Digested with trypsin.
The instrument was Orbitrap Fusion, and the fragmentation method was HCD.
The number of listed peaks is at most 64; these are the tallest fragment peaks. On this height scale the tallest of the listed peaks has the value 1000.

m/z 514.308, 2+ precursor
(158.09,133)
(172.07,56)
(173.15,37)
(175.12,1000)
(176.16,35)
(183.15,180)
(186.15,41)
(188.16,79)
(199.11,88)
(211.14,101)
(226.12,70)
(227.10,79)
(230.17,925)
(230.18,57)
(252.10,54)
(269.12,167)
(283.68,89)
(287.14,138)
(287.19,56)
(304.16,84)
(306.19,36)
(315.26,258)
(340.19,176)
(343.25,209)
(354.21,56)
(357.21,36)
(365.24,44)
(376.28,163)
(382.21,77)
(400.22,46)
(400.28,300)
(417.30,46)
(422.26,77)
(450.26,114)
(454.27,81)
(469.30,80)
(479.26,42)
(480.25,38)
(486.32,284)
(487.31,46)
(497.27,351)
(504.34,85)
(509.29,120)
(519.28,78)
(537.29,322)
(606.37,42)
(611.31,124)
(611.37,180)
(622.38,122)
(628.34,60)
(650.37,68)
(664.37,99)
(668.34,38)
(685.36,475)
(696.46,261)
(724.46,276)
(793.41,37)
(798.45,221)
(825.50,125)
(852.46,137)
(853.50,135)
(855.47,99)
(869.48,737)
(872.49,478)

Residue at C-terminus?
That is arginine (R).

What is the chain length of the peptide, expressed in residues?
It contains 7 residues.

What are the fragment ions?
158.09 is y1-NH3, 175.12 is y1, 230.17 is intact tag, 269.12 is int(GNP), 287.14 is y2-NH3, 304.16 is y2, 315.26 is a1, 340.19 is int(PLE), 343.25 is b1, 382.21 is int(GNPL), 400.22 is y3-NH3, 400.28 is b2, 486.32 is a3, 497.27 is y4-NH3, 611.31 is y5-NH3, 611.37 is b4, 628.34 is y5, 668.34 is y6-NH3, 685.36 is y6, 696.46 is a5, 724.46 is b5, 825.50 is a6, 853.50 is b6

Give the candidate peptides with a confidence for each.
(tmt)-IGNPLER
Confidence in the match: 98%
Alternative assignments: none

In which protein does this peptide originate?
Cytosolic 10-formyltetrahydrofolate dehydrogenase (Aldh1l1, P28037), residues 736 to 742; the same sequence is also encoded elsewhere (other genes: 1).